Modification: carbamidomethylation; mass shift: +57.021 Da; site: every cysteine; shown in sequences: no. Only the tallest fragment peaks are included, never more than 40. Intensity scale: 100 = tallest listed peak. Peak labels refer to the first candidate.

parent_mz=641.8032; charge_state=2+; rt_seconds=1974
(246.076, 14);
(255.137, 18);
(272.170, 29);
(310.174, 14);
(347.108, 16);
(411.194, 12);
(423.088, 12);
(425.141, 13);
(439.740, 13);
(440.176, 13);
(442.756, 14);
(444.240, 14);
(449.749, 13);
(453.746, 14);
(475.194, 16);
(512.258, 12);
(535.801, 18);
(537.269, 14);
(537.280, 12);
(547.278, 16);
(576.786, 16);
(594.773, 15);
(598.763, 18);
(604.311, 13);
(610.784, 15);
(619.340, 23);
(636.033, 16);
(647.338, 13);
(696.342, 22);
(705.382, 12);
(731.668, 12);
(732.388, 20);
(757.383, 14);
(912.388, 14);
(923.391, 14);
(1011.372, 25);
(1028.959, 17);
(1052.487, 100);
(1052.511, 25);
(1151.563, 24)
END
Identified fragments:
475.194 → b4+
1052.487 → y9+
1151.563 → y10+
Proposed peptide: MVEDIAQEYGK
Estimated confidence: high, 90%
Elemental formula: C55H87N13O20S; Calculated mass: 1281.5911 Da; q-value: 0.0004; Neutral mass: 1281.592 Da; Stretches of unproven order: E3-D4, I5-K11

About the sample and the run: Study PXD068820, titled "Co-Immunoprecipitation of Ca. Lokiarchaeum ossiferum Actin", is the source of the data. Source species: Candidatus Lokiarchaeum ossiferum. Experimental condition: material: formaldehyde-crosslinked cell lysate; treatment: IgG beads (control); extract: immunoprecipitation, on-bead digest. The proteins were cleaved with trypsin. Tandem mass spectra were obtained on timsTOF HT.